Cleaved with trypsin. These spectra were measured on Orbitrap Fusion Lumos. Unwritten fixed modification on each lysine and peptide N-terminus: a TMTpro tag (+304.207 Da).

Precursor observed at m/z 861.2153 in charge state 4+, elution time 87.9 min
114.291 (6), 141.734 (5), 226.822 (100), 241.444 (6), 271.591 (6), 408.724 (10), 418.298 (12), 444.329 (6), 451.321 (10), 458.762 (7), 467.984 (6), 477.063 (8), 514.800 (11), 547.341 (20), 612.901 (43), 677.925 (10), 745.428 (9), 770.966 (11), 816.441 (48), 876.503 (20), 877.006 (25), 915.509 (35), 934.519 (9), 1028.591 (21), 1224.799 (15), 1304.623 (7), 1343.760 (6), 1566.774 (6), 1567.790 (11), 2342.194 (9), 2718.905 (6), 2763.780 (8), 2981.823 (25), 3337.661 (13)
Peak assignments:
451.321,y_1 +K
1224.799,y_5
612.901,y_5^2
876.503,y_9^2
418.298,b_1 +I
547.341,b_2 +E
816.441,b_5 +PGD
915.509,b_6 +V
1028.591,b_7 +L
877.006,y_9^2 isotope
Best match: IEPGDVLVTDMTDPDWEPIMKK 0.90
Modifications: only the fixed ones; Error: -2.1 ppm; Matched intensity: 45%; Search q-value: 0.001; Neutral mass: 3440.832 Da; Stretches of unproven order: P3-D5, V8-D13, P14-E17, P18-K21